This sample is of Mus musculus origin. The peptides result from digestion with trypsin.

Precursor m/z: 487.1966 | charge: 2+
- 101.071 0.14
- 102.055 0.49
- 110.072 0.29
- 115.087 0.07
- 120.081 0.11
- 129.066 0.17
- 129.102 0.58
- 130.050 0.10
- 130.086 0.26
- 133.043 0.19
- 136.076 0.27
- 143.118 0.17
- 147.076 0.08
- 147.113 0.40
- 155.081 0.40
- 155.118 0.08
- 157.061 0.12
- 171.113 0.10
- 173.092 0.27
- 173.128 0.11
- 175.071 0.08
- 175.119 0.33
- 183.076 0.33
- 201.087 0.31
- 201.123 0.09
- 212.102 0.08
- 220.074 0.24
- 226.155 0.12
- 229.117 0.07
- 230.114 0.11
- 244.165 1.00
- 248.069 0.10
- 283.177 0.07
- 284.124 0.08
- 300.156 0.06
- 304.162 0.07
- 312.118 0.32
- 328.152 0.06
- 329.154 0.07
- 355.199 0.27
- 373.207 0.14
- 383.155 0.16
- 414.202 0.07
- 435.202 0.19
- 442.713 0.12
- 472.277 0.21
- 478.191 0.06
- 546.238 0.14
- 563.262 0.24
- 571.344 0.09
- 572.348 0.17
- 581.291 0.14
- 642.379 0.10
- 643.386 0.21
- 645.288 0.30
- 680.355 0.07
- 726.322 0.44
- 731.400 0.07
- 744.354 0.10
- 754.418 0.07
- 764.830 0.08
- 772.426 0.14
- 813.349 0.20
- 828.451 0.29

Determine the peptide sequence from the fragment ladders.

At charge 2+, a precursor m/z of 487.1966 gives a neutral mass of 972.379 Da.

y fragments, read from the C-terminus, starting with one water and one proton (19.018):
y1 175.119: +156.101 = R
y2 304.162: +129.043 = E
y3 435.202: +131.040 = M
y4 563.262: +128.060 = Q
y5 726.322: +163.060 = Y
y6 813.349: +87.027 = S
From the end of the y ladder to the whole peptide (MH+): 160.04 = C(+57.02)

Peptide: C[+57.0215]SYQMER | calculated mass: 972.379 Da.

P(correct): 99%
Assigned peaks: 175.119 is y_1; 304.162 is y_2; 435.202 is y_3; 563.262 is y_4; 726.322 is y_5; 813.349 is y_6; 248.069 is b_2; 546.238 is y_4-NH3; 133.043 is a_1; 220.074 is a_2; 478.191 is precursor-H2O^2; 101.071 is immonium Q; 102.055 is immonium E; 136.076 is immonium Y